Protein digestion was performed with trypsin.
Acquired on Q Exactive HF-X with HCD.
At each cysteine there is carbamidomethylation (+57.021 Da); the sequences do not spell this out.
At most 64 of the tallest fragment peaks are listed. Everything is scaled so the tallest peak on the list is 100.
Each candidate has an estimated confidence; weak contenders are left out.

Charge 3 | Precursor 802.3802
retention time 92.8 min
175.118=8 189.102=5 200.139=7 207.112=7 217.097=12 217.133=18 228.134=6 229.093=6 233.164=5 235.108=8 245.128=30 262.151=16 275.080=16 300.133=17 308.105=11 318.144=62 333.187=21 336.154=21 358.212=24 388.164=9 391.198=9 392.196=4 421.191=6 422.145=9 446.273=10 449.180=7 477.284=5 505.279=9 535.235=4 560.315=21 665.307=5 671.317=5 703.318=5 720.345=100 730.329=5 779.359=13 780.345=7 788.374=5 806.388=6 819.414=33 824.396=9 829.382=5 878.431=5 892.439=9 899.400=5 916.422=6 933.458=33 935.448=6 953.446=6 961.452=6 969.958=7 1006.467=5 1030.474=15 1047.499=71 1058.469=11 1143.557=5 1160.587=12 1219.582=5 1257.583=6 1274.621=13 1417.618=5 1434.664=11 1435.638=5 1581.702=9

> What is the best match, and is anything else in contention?
FSTMPFLFCNINNVCNLASR
Confidence in the match: very high
Competing matches: n/a

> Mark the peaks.
- 175.12: y(1)
- 200.14: int. NI-CO
- 207.11: a(2)
- 217.10: b(2)-H2O
- 228.13: int. NI
- 229.09: int. NN
- 235.11: b(2)
- 245.13: y(2)-NH3
- 262.15: y(2)
- 275.08: int. CN
- 308.11: int. FC
- 318.14: b(3)-H2O
- 333.19: y(3)
- 336.15: b(3)
- 358.21: int. PFL
- 388.16: int. CNI
- 421.19: int. LFC
- 446.27: y(4)
- 449.18: b(4)-H2O
- 505.28: int. PFLF
- 535.24: int. LFCN
- 560.32: y(5)
- 665.31: int. PFLFC
- 703.32: y(6)-NH3
- 720.35: y(6)
- 806.39: b(7)-H2O
- 819.41: y(7)
- 824.40: b(7)
- 916.42: y(8)-NH3
- 933.46: y(8)
- 953.45: b(8)-H2O
- 961.45: y(16)-NH3 2+
- 969.96: y(16) 2+
- 1030.47: y(9)-NH3
- 1047.50: y(9)
- 1143.56: y(10)-NH3
- 1160.59: y(10)
- 1257.58: y(11)-NH3
- 1274.62: y(11)
- 1417.62: y(12)-NH3
- 1434.66: y(12)
- 1581.70: y(13)

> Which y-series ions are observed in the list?
y1, y2, y3, y4, y5, y6, y7, y8, y9, y10, y11, y12, y13 and y16.

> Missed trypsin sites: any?
Missed cleavages: none.

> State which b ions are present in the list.
b2, b3 and b7.